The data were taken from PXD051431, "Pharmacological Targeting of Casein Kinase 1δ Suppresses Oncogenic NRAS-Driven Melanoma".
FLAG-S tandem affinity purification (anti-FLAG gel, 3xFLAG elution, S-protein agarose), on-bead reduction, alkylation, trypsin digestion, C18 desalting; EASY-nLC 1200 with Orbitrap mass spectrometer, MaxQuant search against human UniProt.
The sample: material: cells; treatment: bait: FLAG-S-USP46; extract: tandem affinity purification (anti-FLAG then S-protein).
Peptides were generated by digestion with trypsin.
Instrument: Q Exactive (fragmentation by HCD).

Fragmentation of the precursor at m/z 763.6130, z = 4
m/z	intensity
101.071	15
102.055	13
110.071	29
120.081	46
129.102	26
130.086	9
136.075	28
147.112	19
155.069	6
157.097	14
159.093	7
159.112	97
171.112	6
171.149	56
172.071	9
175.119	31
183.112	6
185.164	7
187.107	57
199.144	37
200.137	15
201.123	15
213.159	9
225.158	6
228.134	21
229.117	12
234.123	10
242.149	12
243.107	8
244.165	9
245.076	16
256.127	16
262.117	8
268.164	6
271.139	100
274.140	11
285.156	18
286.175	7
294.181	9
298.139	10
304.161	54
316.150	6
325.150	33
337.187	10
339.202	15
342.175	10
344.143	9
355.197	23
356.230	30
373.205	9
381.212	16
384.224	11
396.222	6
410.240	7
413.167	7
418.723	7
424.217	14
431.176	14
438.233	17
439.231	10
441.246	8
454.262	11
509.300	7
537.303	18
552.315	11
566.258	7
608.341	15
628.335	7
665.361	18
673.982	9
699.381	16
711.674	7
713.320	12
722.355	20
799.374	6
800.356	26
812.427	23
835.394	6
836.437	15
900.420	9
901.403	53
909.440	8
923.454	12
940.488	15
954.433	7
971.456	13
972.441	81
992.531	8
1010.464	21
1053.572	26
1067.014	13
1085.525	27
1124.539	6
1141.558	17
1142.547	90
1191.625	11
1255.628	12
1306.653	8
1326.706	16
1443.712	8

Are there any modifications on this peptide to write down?
Yes, the peptide has carbamidomethylation on C12.

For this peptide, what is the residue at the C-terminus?
That is arginine (R).

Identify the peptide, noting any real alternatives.
SVEDVQNFLSDC[+57.0215]TIHDGAAGVHFIYTR (very strong, 99%)

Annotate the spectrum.
101.071 [immonium Q], 102.055 [immonium E], 110.071 [immonium H], 120.081 [immonium F], 136.075 [immonium Y], 159.112 [a2], 175.119 [y1], 187.107 [b2], 228.134 [int(AGV)], 298.139 [b3-18], 316.150 [b3], 342.175 [int(VQN)], 344.143 [int(VED)], 355.197 [y9^3+], 413.167 [b4-18], 418.723 [y6^2+], 431.176 [b4], 439.231 [y3], 552.315 [y4], 673.982 [y18^3+], 699.381 [y5], 711.674 [y19^3+], 722.355 [y13^2+], 836.437 [y6], 901.403 [b8-18], 909.440 [y16^2+], 992.531 [y8], 1010.464 [y18^2+], 1067.014 [y19^2+], 1191.625 [y11], 1306.653 [y12], 1443.712 [y13]